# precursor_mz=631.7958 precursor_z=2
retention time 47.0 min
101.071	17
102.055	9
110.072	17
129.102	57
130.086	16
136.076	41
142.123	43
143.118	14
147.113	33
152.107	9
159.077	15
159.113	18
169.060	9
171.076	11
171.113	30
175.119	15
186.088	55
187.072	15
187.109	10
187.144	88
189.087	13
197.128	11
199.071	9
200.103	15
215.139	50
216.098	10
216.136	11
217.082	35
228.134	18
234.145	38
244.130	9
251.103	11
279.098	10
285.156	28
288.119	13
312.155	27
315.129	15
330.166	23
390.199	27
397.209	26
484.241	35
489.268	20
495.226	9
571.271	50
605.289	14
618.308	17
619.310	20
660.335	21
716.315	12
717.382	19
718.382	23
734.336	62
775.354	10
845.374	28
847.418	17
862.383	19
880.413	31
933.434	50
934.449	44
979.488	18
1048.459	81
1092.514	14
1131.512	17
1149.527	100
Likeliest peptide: ITDAQYSSYSK
Probability: 99%
Runners-up: none found
Modifications: none; Formula: C55H83N13O21; Explained intensity: 54%; Bonds covered: 8 of 10; Protein: Peroxin-19 (DPMN_079520, A0A9D4BQ50); Position in protein: 206-216; Observed mass: 1261.577 Da; Order taken from the database: I1-T2, A4-Q5
Annotated peaks:
101.071	17 immonium Q
102.055	9 n/a
110.072	17 n/a
129.102	57 y1-H2O
130.086	16 y1-NH3
136.076	41 immonium Y
142.123	43 n/a
143.118	14 n/a
147.113	33 y1
152.107	9 n/a
159.077	15 internal-DA-CO
159.113	18 n/a
169.060	9 n/a
171.076	11 n/a
171.113	30 n/a
175.119	15 n/a
186.088	55 n/a
187.072	15 internal-DA
187.109	10 n/a
187.144	88 a2
189.087	13 internal-TD-CO
197.128	11 b2-H2O
199.071	9 internal-TD-H2O
200.103	15 internal-AQ
215.139	50 b2
216.098	10 n/a
216.136	11 y2-H2O
217.082	35 internal-TD
228.134	18 n/a
234.145	38 y2
244.130	9 n/a
251.103	11 internal-YS
279.098	10 n/a
285.156	28 n/a
288.119	13 internal-TDA
312.155	27 b3-H2O
315.129	15 internal-DAQ
330.166	23 b3
390.199	27 n/a
397.209	26 y3
484.241	35 y4
489.268	20 n/a
495.226	9 n/a
571.271	50 y5
605.289	14 n/a
618.308	17 n/a
619.310	20 n/a
660.335	21 n/a
716.315	12 n/a
717.382	19 n/a
718.382	23 n/a
734.336	62 y6
775.354	10 n/a
845.374	28 y7-NH3
847.418	17 n/a
862.383	19 n/a
880.413	31 n/a
933.434	50 y8
934.449	44 n/a
979.488	18 n/a
1048.459	81 y9
1092.514	14 n/a
1131.512	17 n/a
1149.527	100 n/a
Looks chimeric with: IGGTSEVEVNEK [z=2] - 171.113 [b2], 228.134 [b3], 390.199 [y3], 489.268 [y4], 618.308 [y5], 717.382 [y6]

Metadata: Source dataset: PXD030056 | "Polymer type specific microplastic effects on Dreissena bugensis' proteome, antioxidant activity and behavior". The analysed material came from Dreissena rostriformis bugensis. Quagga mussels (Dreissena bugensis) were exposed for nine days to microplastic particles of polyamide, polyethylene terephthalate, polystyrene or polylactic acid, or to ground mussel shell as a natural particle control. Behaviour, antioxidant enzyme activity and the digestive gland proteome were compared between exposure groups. Digestion enzyme: trypsin. Spectra from Q Exactive HF-X.